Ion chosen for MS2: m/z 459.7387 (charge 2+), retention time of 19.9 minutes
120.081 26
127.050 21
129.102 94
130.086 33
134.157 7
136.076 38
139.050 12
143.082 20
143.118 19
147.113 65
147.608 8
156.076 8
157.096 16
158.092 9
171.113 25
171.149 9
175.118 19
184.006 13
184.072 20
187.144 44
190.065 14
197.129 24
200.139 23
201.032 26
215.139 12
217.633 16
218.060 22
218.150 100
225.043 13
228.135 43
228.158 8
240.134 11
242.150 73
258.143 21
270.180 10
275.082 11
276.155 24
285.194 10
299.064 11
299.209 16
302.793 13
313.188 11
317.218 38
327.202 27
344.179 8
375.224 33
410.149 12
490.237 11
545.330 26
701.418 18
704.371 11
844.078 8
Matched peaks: {"y1-H2O+": 129.102, "y1-NH3+": 130.086, "y1+": 147.113, "a2+": 190.065, "b2+": 218.060, "internal GVA": 228.135, "y2-H2O+": 258.143, "internal VAV": 270.180, "b3+": 275.082, "y2+": 276.155, "internal GVAV": 327.202, "y3+": 375.224, "y5+": 545.330, "y7+": 701.418}
Leading candidate: GC(+57.02)GVAVVEK
Reliability: almost certain, 99%
Modifications: carbamidomethylation on C2
Formula: C38H67N11O13S
Monoisotopic mass: 917.4641 Da
Error: -1.3 ppm
Explained intensity: 36%
Protein match: Uncharacterized protein (PROFUN_12677, A0A2P6N725)
Organism: Planoprotostelium fungivorum
Stretches of unproven order: G1-C2, A5-V6

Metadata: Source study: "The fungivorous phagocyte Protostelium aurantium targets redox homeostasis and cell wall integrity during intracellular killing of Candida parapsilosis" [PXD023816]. The study's record names Lodderomyces parapsilosis and Planoprotostelium fungivorum. Sample conditions: material: amoeba trophozoite cytoplasmic granules; medium: 2 mM phosphate buffer with Candida parapsilosis as food; extract: 2% acetic acid extract of membrane pellet, 10 kDa concentrated. The protease here was trypsin. Instrument: Q Exactive HF.